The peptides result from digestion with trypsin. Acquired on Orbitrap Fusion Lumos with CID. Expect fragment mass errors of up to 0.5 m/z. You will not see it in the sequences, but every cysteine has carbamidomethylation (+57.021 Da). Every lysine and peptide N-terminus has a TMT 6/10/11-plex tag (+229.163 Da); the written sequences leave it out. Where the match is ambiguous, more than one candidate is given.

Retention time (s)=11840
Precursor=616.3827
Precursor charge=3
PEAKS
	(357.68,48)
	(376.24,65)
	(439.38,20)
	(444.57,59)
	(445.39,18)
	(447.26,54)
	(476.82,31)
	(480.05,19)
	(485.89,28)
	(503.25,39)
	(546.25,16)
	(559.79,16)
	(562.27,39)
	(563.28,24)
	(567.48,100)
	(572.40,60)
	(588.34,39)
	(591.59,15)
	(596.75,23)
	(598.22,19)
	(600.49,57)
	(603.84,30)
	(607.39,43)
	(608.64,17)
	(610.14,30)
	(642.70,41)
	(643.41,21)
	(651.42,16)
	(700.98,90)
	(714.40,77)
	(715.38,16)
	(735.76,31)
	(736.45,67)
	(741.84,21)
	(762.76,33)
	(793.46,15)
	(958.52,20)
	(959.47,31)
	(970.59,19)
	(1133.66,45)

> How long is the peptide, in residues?
It has 14 residues.

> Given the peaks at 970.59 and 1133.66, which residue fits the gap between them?
Between the peaks lies a gap of 163.07, matching tyrosine (Y), for which the residue mass is 163.06.

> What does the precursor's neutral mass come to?
Neutral mass = 3 × (m/z − 1.00728) = 1846.126 Da.

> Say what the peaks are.
- y1 +K, 376.24
- y2 +A, 447.26
- y3 +V, 546.25
- y5 +PA, 714.40
- y6^2+ +Y, 439.38
- y10^2+, 603.84
- b8, 970.59
- b8^2+, 485.89
- b9 +Y, 1133.66
- b9^2+, 567.48
- b11^2+ +PA, 651.42
- b12^2+ +V, 700.98
- b13^2+ +A, 736.45
- b8-H2O^2+, 476.82
- y5 iso1, 715.38

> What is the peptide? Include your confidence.
LLVSAGSLYPAVAK - firm

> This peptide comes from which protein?
Complement C4 (C4, P08649), residues 443 to 456; number of other genes with the same peptide: 2.